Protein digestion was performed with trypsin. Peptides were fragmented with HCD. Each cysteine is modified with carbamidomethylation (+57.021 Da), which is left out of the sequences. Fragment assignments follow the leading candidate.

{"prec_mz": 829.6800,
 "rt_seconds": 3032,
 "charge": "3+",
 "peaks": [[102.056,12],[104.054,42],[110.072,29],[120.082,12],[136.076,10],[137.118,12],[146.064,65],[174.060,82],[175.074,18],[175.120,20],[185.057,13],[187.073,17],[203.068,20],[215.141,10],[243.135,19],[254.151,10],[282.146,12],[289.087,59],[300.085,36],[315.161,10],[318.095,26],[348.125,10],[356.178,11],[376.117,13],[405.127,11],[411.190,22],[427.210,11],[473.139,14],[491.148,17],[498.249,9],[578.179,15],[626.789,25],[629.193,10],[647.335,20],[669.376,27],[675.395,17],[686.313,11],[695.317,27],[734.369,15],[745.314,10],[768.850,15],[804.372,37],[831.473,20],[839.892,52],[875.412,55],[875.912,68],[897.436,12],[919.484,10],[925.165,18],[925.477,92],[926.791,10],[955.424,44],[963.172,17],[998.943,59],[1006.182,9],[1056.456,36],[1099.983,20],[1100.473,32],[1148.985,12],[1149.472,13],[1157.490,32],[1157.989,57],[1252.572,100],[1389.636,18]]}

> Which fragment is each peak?
175.12: y1; 647.34: y5; 734.37: y6; 897.44: y7; 1252.57: y10; 626.79: y10++; 1389.64: y11; 695.32: y11++; 768.85: y12++; 804.37: y13++; 839.89: y14++; 875.41: y15++; 955.42: y16++; 998.94: y17++; 1056.46: y18++; 1099.98: y19++; 1157.49: y20++; 174.06: b1; 289.09: b2; 376.12: b3; 491.15: b4; 578.18: b5; 315.16: y5-H2O++; 686.31: y11-H2O++; 1148.99: y20-NH3++; 473.14: b4-H2O; 146.06: a1; 348.13: a3; 175.07: int DS-CO; 185.06: int DS-H2O; 203.07: int DS; 300.09: int DSD-H2O; 318.10: int DSD; 405.13: int DSDS; 427.21: int AAFH; 102.06: Imm-E; 104.05: Imm-M; 110.07: Imm-H; 120.08: Imm-F; 136.08: Imm-Y; 875.91: y15++ iso1; 1157.99: y20++ iso1

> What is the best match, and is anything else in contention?
(+42.01)-MDSDSCAAAFHPEEYSPSCKR
Confidence: 99%

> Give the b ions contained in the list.
b1, b2, b3, b4 and b5.

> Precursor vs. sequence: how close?
m/z calculated: 829.6718. Resulting error: +9.8 ppm.